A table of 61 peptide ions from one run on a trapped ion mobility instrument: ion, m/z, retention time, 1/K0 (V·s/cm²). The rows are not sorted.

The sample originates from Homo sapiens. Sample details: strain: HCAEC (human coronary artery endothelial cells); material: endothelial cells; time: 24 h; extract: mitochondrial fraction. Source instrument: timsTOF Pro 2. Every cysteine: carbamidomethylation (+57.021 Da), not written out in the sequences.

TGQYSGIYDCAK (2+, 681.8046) RT 14.6 min; 1/K0 = 0.967
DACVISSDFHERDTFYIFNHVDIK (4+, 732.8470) RT 41.5 min; 1/K0 = 0.912
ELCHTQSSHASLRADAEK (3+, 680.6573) RT 7.9 min; 1/K0 = 0.916
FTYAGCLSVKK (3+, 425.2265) RT 17.0 min; 1/K0 = 0.764
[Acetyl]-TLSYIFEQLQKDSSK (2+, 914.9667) RT 40.9 min; 1/K0 = 1.132
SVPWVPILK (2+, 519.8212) RT 42.1 min; 1/K0 = 0.836
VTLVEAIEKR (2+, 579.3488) RT 22.2 min; 1/K0 = 0.931
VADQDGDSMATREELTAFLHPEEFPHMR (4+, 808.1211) RT 41.2 min; 1/K0 = 1.003
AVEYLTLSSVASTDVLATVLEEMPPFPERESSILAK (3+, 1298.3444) RT 53.9 min; 1/K0 = 1.263
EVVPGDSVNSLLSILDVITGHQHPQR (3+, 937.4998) RT 52.5 min; 1/K0 = 1.084
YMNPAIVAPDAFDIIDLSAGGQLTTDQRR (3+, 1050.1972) RT 51.0 min; 1/K0 = 1.239
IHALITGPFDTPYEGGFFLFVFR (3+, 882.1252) RT 53.4 min; 1/K0 = 0.982
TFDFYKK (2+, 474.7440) RT 14.9 min; 1/K0 = 0.804
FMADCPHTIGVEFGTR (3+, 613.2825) RT 29.5 min; 1/K0 = 0.841
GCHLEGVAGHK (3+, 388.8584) RT 7.2 min; 1/K0 = 0.702
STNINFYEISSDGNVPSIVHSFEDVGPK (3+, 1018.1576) RT 47.7 min; 1/K0 = 1.038
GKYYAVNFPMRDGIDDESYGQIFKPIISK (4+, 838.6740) RT 43.1 min; 1/K0 = 1.024
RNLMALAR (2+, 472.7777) RT 13.4 min; 1/K0 = 0.830
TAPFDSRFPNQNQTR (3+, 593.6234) RT 17.2 min; 1/K0 = 0.796
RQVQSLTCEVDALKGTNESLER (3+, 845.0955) RT 25.9 min; 1/K0 = 1.072
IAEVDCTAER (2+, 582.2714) RT 10.5 min; 1/K0 = 0.865
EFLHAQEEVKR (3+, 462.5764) RT 10.7 min; 1/K0 = 0.774
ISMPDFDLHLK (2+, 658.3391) RT 38.8 min; 1/K0 = 0.974
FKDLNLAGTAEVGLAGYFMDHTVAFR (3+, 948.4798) RT 49.7 min; 1/K0 = 1.158
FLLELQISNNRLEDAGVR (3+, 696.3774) RT 41.5 min; 1/K0 = 0.942
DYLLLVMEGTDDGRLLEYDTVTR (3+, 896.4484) RT 50.7 min; 1/K0 = 1.113
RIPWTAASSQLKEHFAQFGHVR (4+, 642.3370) RT 31.7 min; 1/K0 = 0.942
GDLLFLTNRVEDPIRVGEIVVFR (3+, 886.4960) RT 50.2 min; 1/K0 = 1.027
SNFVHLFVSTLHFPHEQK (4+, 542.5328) RT 39.4 min; 1/K0 = 0.809
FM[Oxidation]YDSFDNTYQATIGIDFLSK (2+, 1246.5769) RT 49.8 min; 1/K0 = 1.296
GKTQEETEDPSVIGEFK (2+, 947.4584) RT 21.7 min; 1/K0 = 1.111
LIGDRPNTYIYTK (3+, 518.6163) RT 19.8 min; 1/K0 = 0.811
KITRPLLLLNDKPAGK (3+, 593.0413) RT 18.3 min; 1/K0 = 0.886
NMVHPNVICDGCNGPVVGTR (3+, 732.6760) RT 23.1 min; 1/K0 = 0.873
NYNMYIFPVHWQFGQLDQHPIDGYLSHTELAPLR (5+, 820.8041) RT 50.3 min; 1/K0 = 1.022
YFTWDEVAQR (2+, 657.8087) RT 31.0 min; 1/K0 = 0.944
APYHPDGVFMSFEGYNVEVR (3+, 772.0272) RT 41.2 min; 1/K0 = 0.955
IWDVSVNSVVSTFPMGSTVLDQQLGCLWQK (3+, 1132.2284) RT 53.2 min; 1/K0 = 1.230
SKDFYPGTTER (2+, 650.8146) RT 10.3 min; 1/K0 = 0.921
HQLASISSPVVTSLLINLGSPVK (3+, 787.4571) RT 50.2 min; 1/K0 = 1.051
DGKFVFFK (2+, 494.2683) RT 27.1 min; 1/K0 = 0.835
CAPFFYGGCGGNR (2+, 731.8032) RT 23.9 min; 1/K0 = 0.975
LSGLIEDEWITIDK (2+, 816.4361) RT 43.7 min; 1/K0 = 1.055
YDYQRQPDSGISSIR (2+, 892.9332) RT 17.1 min; 1/K0 = 1.097
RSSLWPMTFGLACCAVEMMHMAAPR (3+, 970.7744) RT 51.4 min; 1/K0 = 1.149
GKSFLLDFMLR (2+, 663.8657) RT 44.5 min; 1/K0 = 0.973
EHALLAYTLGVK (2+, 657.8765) RT 29.2 min; 1/K0 = 0.968
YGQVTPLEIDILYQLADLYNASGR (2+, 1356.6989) RT 54.2 min; 1/K0 = 1.371
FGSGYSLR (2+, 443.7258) RT 24.3 min; 1/K0 = 0.783
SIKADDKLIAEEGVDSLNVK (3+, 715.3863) RT 27.8 min; 1/K0 = 0.918
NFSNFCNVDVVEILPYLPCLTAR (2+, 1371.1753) RT 52.9 min; 1/K0 = 1.360
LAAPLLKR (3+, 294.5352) RT 15.0 min; 1/K0 = 0.708
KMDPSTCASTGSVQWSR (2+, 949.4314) RT 16.5 min; 1/K0 = 1.085
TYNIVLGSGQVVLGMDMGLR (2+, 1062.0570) RT 50.2 min; 1/K0 = 1.214
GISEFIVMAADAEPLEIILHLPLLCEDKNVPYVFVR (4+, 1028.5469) RT 54.5 min; 1/K0 = 1.128
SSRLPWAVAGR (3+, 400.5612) RT 20.5 min; 1/K0 = 0.744
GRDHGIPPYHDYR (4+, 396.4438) RT 9.0 min; 1/K0 = 0.750
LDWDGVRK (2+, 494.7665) RT 14.2 min; 1/K0 = 0.860
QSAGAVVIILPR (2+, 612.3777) RT 34.6 min; 1/K0 = 0.971
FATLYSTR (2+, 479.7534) RT 18.1 min; 1/K0 = 0.807
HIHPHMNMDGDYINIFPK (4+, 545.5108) RT 30.4 min; 1/K0 = 0.858